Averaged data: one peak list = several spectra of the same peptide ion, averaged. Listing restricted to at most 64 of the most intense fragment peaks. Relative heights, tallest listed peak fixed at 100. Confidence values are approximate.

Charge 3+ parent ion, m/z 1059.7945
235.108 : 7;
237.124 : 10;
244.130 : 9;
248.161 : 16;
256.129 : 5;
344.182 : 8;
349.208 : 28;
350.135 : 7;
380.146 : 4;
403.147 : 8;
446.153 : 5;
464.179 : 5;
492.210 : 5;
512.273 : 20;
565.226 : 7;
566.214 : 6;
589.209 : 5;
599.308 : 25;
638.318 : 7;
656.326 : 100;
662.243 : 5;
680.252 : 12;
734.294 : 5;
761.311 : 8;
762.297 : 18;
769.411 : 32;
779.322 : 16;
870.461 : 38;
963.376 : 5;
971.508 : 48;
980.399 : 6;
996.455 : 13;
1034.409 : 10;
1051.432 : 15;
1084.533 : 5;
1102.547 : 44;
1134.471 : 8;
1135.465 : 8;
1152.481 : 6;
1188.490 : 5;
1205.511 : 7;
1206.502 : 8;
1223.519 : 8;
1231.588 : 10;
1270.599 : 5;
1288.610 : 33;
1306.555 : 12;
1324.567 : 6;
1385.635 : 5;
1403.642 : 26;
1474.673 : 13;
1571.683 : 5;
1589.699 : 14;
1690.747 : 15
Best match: YADNTDVSNATATYTDADGEMTTIGSYTTK - 99%
Modifications: none | Elemental formula: C132H201N33O56S | Theoretical neutral mass: 3176.3616 Da | Share of listed intensity explained: 91% | Cleavages seen: 26 of 29 | Order not shown by the fragments: Y1-A2, S8-N9, T29-K30
Explained peaks: 248.161 y2, 349.208 y3, 512.273 y4, 599.308 y5, 656.326 y6, 769.411 y7, 870.461 y8, 971.508 y9, 1102.547 y10, 1231.588 y11, 1288.610 y12, 1403.642 y13, 1474.673 y14, 1589.699 y15, 1690.747 y16, 235.108 b2, 350.135 b3, 464.179 b4, 565.226 b5, 680.252 b6, 779.322 b7, 980.399 b9, 1051.432 b10, 1152.481 b11, 1223.519 b12, 1324.567 b13, 638.318 y6-H2O, 1084.533 y10-H2O, 1270.599 y12-H2O, 1385.635 y13-H2O, 662.243 b6-H2O, 761.311 b7-H2O, 762.297 b7-NH3, 963.376 b9-NH3, 1034.409 b10-NH3, 1134.471 b11-H2O, 1135.465 b11-NH3, 1205.511 b12-H2O, 1206.502 b12-NH3, 1306.555 b13-H2O, 244.130 internal-ATA, 380.146 internal-YTD, 403.147 internal-TDAD, 446.153 internal-DNTD

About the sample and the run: The biological material was derived from Escherichia coli. Note that fragmentation was by HCD.